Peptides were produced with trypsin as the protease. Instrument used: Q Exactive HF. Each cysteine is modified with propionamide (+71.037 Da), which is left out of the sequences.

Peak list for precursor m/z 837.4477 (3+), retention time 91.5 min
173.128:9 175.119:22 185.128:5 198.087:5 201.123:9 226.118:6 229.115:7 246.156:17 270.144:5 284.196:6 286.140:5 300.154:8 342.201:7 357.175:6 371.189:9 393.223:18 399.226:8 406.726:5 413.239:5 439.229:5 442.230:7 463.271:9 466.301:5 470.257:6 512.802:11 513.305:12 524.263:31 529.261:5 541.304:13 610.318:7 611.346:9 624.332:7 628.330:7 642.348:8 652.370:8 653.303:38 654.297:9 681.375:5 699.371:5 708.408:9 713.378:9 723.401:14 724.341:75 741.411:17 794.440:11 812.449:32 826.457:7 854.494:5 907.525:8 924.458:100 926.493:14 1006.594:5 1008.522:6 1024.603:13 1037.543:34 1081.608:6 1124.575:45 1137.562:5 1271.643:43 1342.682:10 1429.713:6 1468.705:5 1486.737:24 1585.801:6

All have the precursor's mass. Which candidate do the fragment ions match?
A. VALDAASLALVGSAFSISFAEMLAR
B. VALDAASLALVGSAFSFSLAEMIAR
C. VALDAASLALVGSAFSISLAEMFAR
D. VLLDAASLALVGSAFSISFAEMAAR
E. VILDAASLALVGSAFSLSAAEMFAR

C, sequence VALDAASLALVGSAFSISLAEMFAR.

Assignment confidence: secure
Assigned peaks: 924.458 = y8 | 724.341 = y6 | 1124.575 = y10 | 1271.643 = y11 | 653.303 = y5 | 1037.543 = y9 | 812.449 = b9 | 524.263 = y4 | 1486.737 = y14 | 175.119 = y1 | 393.223 = y3 | 741.411 = b8 | 246.156 = y2 | 723.401 = b8-18 | 1024.603 = b11 | 794.440 = b9-18 | 1342.682 = y12 | 201.123 = int(SL) | 371.189 = int(ALDA) | 173.128 = int(SL-28) | 300.154 = int(ALD) | 907.525 = b10-18 | 399.226 = b4 | 229.115 = int(LD) | 628.330 = b7 | 610.318 = b7-18 | 284.196 = b3 | 470.257 = b5 | 1429.713 = y13 | 1585.801 = y15 | 185.128 = int(AL) | 1006.594 = b11-18